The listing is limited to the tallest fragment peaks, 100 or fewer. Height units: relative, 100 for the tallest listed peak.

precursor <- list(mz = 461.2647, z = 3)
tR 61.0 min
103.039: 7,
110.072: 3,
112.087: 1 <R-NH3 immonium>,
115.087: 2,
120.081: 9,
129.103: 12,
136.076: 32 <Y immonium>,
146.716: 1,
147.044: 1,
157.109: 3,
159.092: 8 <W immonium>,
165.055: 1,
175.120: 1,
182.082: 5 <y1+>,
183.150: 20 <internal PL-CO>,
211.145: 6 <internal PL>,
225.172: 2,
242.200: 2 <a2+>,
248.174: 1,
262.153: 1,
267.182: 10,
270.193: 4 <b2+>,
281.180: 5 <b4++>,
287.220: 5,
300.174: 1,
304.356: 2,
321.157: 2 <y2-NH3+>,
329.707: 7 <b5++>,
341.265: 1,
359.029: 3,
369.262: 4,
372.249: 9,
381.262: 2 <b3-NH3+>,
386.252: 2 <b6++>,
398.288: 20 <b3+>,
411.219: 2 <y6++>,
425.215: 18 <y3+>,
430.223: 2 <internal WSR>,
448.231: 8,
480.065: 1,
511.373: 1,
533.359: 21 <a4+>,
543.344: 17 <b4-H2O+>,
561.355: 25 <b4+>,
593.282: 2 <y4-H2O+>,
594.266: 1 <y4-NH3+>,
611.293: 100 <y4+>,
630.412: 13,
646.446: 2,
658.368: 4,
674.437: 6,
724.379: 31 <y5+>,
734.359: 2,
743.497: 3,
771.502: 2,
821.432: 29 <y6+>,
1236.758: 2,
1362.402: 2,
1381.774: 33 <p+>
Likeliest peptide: RLKYPLWSRY (confident)
PTMs: none
Chemical formula: C67H100N18O14
Theoretical neutral mass: 1380.7666 Da
Precursor mass error: +4.1 ppm
Neutral mass: 1380.772 Da

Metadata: In terms of species, the sample is from Homo sapiens. The study maps the MHC class I immunopeptidome of human melanoma to identify tumor antigens for immunotherapy. HLA class I-bound peptides were immunopurified and sequenced by LC-MS/MS, and the peptides were identified against sample-specific databases built from RNA-sequencing. The deposited runs come from several melanoma samples (cell lines or tumor tissues), each injected once or twice, with no treatment groups. Recorded for this sample: extract: MHC class I immunoprecipitated peptides. Prep note: protease digestion skipped. Measurements were performed with orbitrap as the instrument.